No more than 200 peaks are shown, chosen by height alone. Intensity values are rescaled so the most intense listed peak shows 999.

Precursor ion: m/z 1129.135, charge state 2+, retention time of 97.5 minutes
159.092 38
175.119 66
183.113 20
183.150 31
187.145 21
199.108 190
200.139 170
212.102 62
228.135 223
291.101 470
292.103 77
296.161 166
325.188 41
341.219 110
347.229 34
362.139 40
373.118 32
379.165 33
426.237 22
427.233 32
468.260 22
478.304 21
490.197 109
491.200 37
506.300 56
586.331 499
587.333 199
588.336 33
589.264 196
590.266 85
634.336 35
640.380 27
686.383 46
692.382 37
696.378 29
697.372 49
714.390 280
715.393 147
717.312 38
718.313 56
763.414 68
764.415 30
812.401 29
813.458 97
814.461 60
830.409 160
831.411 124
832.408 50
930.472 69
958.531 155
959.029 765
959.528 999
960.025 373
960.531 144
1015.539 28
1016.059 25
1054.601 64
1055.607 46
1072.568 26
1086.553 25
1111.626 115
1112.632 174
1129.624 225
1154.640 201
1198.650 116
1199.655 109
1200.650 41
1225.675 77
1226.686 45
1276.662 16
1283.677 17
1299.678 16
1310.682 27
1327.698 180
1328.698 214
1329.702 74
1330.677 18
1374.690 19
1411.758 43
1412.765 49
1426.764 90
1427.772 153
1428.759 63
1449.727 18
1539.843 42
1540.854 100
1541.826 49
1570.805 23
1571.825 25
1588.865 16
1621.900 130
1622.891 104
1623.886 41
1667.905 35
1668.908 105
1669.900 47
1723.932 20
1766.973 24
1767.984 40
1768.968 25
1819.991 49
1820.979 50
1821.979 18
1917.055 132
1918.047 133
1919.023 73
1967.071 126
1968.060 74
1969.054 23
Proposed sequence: NILPPTPIWAPVPNLSAELSK
Probability: 0.99
Could also be: none
Modifications: none; Calculated mass: 2256.2518 Da; Share of listed intensity explained: 41%; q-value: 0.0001; Observed mass: 2256.255 Da
Peak annotations:
159.092	imm. W
200.139	a2
228.135	b2
296.161	internal-PPT
325.188	internal-PNL
341.219	b3
347.229	y3
468.260	internal-PIWA
506.300	internal-PPTPI
634.336	y6
692.382	internal-PPTPIW
697.372	y13-H2O++
958.531	y9
959.029	y18++
959.528	y18++ isotope
960.025	y18++ 2nd isotope
960.531	y18++ 3rd isotope
1154.640	y11
1225.675	y12
1226.686	y12 isotope
1411.758	y13
1412.765	y13 isotope
1621.900	y15
1622.891	y15 isotope
1623.886	y15 2nd isotope
1819.991	y17
1917.055	y18
1918.047	y18 isotope

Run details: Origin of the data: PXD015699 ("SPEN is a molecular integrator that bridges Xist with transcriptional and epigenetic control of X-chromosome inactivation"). The sample comes from Mus musculus. Sample conditions: material: nuclear extract; extract: GFP-trap immunoprecipitate. Cleavage enzyme: trypsin. Instrument used: Q Exactive HF-X. Fragmentation used: HCD.